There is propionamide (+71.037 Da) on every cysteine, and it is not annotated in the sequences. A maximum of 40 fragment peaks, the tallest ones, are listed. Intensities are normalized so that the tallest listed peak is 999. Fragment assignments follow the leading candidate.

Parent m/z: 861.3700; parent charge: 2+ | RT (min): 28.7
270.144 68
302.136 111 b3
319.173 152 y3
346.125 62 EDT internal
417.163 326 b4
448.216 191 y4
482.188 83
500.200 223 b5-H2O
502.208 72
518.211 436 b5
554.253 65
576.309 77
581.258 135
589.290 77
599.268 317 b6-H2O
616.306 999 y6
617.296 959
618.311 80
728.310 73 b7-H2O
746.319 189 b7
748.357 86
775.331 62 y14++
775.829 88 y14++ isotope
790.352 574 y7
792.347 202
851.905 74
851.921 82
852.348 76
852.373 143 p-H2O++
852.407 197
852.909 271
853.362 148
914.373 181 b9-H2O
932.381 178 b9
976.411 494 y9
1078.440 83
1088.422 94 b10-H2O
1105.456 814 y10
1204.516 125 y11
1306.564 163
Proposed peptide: TAEDTVEDACPAEGSR
Reliability: firm
Next best: none close
Mods: only the fixed ones; Formula: C67H108N20O31S; Matched intensity: 66%; Bond coverage: 10 of 15; Species: Homo sapiens; Stretches of unproven order: T1-A2, D8-A9, P11-A12, G14-R16

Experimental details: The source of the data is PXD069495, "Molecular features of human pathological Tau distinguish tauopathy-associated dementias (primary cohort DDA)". The sample originates from Homo sapiens. Experimental condition: material: cerebral cortex; clinical group: chronic traumatic encephalopathy; extract: sarkosyl-insoluble fraction. The enzyme used for digestion was trypsin. Acquired on timsTOF Pro.